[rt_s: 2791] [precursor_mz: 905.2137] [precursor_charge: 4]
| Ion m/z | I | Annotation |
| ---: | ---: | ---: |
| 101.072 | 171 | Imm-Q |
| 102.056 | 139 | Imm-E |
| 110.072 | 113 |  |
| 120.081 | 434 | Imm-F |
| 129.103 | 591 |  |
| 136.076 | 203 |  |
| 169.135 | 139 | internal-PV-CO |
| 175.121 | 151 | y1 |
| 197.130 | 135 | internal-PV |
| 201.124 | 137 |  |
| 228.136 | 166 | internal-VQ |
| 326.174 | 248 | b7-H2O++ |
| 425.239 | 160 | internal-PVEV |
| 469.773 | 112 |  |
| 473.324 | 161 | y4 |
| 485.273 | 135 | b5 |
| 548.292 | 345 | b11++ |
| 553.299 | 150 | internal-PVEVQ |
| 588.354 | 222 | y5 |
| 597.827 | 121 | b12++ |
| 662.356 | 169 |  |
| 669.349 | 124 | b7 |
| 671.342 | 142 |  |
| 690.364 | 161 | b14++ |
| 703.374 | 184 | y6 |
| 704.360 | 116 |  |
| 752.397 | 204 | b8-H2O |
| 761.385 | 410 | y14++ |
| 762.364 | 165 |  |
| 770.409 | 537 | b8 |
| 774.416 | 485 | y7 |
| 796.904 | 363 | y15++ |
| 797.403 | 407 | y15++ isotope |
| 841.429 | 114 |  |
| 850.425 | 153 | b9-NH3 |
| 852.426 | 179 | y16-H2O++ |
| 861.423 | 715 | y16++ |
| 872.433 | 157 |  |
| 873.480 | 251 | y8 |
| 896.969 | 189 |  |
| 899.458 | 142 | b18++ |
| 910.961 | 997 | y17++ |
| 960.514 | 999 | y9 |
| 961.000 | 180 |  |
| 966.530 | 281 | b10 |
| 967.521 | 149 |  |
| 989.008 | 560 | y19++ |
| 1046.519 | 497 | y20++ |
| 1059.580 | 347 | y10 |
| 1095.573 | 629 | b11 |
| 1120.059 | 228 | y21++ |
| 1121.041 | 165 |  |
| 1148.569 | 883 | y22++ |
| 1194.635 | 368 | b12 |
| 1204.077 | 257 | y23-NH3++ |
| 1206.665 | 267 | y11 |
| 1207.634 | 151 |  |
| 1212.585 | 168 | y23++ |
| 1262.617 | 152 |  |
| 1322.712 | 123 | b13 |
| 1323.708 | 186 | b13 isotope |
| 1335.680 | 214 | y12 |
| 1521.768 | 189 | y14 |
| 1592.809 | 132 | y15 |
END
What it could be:
1) VKEAGPSTPVEVQGFDGVVEAGEEFVSVADDKVAR (confidence 0.99)
Molecular formula: C158H249N41O56 | Monoisotopic mass: 3616.7897 Da | Intensity explained: 83% | Bond coverage: 24 of 34 | Source protein: Translation initiation factor IF-2 (infB, Q72ER1) | Precursor neutral mass: 3616.826 Da | Stretches of unproven order: V1-G5, P6-S7, P9-V10, G17-V18, G22-E23, K32-A34

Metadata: Organisms in this study: Nitratidesulfovibrio vulgaris str. Hildenborough and Methanococcus maripaludis S2. Digest: trypsin. Measured on Orbitrap Exploris 480 (HCD).